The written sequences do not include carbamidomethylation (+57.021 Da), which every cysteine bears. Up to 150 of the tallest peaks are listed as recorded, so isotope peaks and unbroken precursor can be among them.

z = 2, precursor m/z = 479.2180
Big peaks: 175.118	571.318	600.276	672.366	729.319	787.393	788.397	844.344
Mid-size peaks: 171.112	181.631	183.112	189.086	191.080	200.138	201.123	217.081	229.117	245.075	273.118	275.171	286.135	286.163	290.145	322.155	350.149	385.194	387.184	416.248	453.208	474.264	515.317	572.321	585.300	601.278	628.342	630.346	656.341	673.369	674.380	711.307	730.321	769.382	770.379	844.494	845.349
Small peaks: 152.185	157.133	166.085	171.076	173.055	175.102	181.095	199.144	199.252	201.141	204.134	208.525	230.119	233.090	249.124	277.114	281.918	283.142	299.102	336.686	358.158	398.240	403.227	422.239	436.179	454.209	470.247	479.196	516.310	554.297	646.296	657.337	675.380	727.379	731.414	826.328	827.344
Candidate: LDEFYDR
Certainty: confident
PTMs: none
Chemical formula: C43H60N10O15
Error: -2.6 ppm
Matched intensity: 35%
Cleavages seen: 6 of 6
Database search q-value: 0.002
Protein: V-type proton ATPase subunit B (VMA2, P16140)
Residues: 481-487
Species: Saccharomyces cerevisiae
Specificity: one end was not made by the enzyme
Order not fixed by the main ion series: none
Fragment matches: [(175.118, "y1"), (290.145, "y2"), (453.208, "y3"), (600.276, "y4"), (729.319, "y5"), (844.344, "y6"), (229.117, "b2"), (358.158, "b3"), (273.118, "y2-17"), (436.179, "y3-17"), (711.307, "y5-18"), (826.328, "y6-18"), (201.123, "a2"), (230.119, "b2 iso1"), (454.209, "y3 iso1"), (601.278, "y4 iso1"), (730.321, "y5 iso1"), (845.349, "y6 iso1")]

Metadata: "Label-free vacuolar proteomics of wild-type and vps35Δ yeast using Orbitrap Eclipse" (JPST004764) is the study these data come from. The sample was prepared from Saccharomyces cerevisiae. Sample conditions: strain: BY4741; material: isolated vacuoles; genotype: wild type; time: stationary phase. The digesting enzyme was trypsin. Fragmentation: HCD; instrument: Orbitrap Eclipse.